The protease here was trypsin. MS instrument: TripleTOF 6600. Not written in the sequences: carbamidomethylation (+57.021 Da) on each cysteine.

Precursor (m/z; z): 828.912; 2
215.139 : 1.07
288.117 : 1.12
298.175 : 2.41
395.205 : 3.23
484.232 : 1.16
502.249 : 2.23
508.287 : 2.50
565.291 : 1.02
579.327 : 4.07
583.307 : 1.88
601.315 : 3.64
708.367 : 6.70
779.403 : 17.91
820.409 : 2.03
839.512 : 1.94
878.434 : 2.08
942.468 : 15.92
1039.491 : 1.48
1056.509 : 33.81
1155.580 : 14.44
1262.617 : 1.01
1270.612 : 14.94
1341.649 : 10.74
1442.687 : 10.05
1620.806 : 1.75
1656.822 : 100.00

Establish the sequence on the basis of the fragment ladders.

Precursor neutral mass is 1655.809 Da (m/z 828.912, charge state 2+).

y series, reading in from the C-terminus, initial value water plus a proton (19.018):
y? 395.205: +376.187 = residues not identified by this step
y? 508.287: +113.082 = L/I
y? 579.327: +71.040 = A
y? 708.367: +129.040 = E
y? 779.403: +71.036 = A
y? 942.468: +163.065 = Y
y? 1056.509: +114.041 = N
y? 1155.580: +99.071 = V
y? 1270.612: +115.032 = D
y? 1341.649: +71.037 = A
y? 1442.687: +101.038 = T
Step from the last y ion to MH+: 214.13 = a gap that may be L/I + T (this step gives no order)

Starting from a proton (1.007), the b series reads from the N-terminus:
b2 215.139: +214.132 = a gap that may be L/I + T (this step gives no order)
b? 502.249: +287.110 = a gap that may be T + W (this step gives no order)
b? 601.315: +99.066 = V
b? 878.434: +277.119 = a gap that may be N + Y (this step gives no order)
b? 1262.617: +384.183 = residues not identified by this step
Going from the last b ion to the whole peptide (MH+ minus water): 376.19 = residues not identified by this step

These steps get as far as (214.132 Da)TADVNYAEAL(376.187 Da), leaving the gaps open. Mass does not tell L from I, so L stands for either.

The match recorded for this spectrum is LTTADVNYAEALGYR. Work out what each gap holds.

- LT: calculated 214.132, observed 214.132
- GYR: calculated 376.186, observed 376.187
The peptide's calculated mass is 1655.816 Da.

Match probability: 0.99
Peak identities: b2 (215.139), internal TAD (288.117), b3-18 (298.175), y3 (395.205), b5 (502.249), y4 (508.287), y5 (579.327), b6-18 (583.307), b6 (601.315), y6 (708.367), y7 (779.403), precursor-17(2+) (820.409), b8 (878.434), y8 (942.468), y9-17 (1039.491), y9 (1056.509), y10 (1155.580), b12 (1262.617), y11 (1270.612), y12 (1341.649), y13 (1442.687), precursor (1656.822)